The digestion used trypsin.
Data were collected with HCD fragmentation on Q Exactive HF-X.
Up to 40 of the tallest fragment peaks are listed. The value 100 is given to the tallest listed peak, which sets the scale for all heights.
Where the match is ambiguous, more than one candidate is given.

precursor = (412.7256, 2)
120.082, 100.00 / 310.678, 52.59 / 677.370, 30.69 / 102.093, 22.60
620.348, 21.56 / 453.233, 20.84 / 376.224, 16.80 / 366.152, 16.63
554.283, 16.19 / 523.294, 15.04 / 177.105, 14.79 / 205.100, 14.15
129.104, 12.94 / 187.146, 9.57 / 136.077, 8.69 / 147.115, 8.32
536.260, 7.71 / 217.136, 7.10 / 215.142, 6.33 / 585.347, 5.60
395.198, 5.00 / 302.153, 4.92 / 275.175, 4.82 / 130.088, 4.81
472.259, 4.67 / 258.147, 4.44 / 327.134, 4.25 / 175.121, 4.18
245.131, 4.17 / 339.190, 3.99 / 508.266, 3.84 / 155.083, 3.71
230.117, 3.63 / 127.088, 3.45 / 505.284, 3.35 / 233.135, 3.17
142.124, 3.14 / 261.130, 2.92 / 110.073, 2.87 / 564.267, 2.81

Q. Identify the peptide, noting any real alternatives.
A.
* FGPFTQK - near certain

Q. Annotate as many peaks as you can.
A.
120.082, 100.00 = immonium F / 310.678, 52.59 = y5^2 / 677.370, 30.69 = y6 / 102.093, 22.60 = unknown
620.348, 21.56 = y5 / 453.233, 20.84 = unknown / 376.224, 16.80 = y3 / 366.152, 16.63 = unknown
554.283, 16.19 = unknown / 523.294, 15.04 = y4 / 177.105, 14.79 = a2 / 205.100, 14.15 = b2
129.104, 12.94 = y1-H2O / 187.146, 9.57 = unknown / 136.077, 8.69 = unknown / 147.115, 8.32 = y1
536.260, 7.71 = unknown / 217.136, 7.10 = int. PF-CO / 215.142, 6.33 = unknown / 585.347, 5.60 = unknown
395.198, 5.00 = unknown / 302.153, 4.92 = b3 / 275.175, 4.82 = y2 / 130.088, 4.81 = y1-NH3
472.259, 4.67 = unknown / 258.147, 4.44 = y2-NH3 / 327.134, 4.25 = unknown / 175.121, 4.18 = unknown
245.131, 4.17 = int. PF / 339.190, 3.99 = y6^2 / 508.266, 3.84 = unknown / 155.083, 3.71 = int. GP
230.117, 3.63 = int. TQ / 127.088, 3.45 = int. GP-CO / 505.284, 3.35 = y4-H2O / 233.135, 3.17 = unknown
142.124, 3.14 = unknown / 261.130, 2.92 = unknown / 110.073, 2.87 = unknown / 564.267, 2.81 = unknown

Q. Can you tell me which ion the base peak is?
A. The peak at m/z 120.082 is the ion immonium F, which here means the immonium ion of phenylalanine.

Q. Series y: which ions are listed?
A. y1, y2, y3, y4, y5 and y6.

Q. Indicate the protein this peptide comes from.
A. 3-dehydroquinate dehydratase (KII88_07785, A0AB35G0G2, Leuconostoc gelidum), residues 30 to 36.

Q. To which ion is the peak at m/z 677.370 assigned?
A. Identity of m/z 677.370: y6 - the last 6 residues (GPFTQK), charge 1+.